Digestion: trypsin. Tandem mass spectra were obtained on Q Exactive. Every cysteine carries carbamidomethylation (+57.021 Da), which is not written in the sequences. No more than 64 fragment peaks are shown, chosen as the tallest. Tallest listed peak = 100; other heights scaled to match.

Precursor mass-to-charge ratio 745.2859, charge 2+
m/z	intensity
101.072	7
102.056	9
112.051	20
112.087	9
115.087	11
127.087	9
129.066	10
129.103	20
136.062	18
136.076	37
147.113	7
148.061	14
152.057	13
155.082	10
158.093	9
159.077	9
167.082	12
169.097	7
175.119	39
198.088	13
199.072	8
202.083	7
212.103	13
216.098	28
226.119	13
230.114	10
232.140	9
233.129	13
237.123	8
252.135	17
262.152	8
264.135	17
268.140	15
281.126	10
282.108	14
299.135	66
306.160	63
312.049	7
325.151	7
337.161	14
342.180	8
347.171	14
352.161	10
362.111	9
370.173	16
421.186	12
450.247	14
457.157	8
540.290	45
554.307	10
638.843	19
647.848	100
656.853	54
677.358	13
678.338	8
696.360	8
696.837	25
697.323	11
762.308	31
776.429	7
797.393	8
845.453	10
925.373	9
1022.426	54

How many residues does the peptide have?
Peptide length = 12 residues.

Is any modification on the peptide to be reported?
Yes. On the peptide: phosphorylation on T3.

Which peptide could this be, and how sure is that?
#1 TNT[Phospho]APYPEDDMR (prob. 0.98)

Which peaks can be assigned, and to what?
- Imm-E, 102.056
- Imm-R-NH3, 112.087
- Imm-Y, 136.076
- y1-NH3, 158.093
- y1, 175.119
- b2-H2O, 198.088
- b2-NH3, 199.072
- b2, 216.098
- b3-H3PO4, 299.135
- y2, 306.160
- b4-H3PO4, 370.173
- y3, 421.186
- int PEDD, 457.157
- y6, 762.308
- y7, 925.373
- y8, 1022.426

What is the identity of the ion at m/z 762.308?
The peak at m/z 762.308 is assigned to y6, which represents the last 6 residues (PEDDMR), charge 1+.

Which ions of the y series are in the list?
y1, y2, y3, y6, y7 and y8.